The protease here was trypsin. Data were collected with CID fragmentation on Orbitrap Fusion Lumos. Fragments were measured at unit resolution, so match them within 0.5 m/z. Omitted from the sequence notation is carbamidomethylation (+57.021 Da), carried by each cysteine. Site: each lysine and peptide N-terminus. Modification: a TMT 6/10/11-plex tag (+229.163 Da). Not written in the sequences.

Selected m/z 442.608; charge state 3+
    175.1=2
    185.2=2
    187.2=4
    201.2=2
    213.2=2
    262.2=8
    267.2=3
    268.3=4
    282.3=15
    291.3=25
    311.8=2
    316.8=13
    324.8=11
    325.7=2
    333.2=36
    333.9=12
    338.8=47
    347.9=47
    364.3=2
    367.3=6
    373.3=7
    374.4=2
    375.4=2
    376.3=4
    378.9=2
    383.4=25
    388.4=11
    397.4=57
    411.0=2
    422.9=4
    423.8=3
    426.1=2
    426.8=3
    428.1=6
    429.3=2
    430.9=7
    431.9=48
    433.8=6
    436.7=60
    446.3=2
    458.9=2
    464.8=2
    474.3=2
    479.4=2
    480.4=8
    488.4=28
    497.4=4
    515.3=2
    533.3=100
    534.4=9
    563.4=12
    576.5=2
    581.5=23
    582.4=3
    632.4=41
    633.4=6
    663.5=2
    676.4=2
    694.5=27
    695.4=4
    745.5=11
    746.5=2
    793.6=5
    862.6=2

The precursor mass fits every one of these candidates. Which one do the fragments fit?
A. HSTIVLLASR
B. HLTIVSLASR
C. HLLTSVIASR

Answer: B
Number of matched b and y ions: 9 for A, 21 for B and 13 for C.

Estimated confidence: 0.99
Fragment assignments: 533.3 y5; 436.7 precursor-H2O+++; 397.4 b5++; 431.9 b6-H2O++; 347.9 b4++; 632.4 y6; 333.2 y3; 488.4 b7-H2O++; 694.5 b4; 291.3 b3++; 581.5 b3; 282.3 b3-H2O++; 316.8 y6++; 563.4 b3-H2O; 745.5 y7; 388.4 b5-H2O++; 534.4 y5 isotope; 262.2 y2; 373.3 y7++; 367.3 b1; 633.4 y6 isotope; 793.6 b5; 695.4 b4 isotope; 497.4 b7++; 267.2 y5++; 582.4 b3 isotope; 576.5 b9++; 515.3 y5-H2O; 446.3 y4; 175.1 y1; 746.5 y7 isotope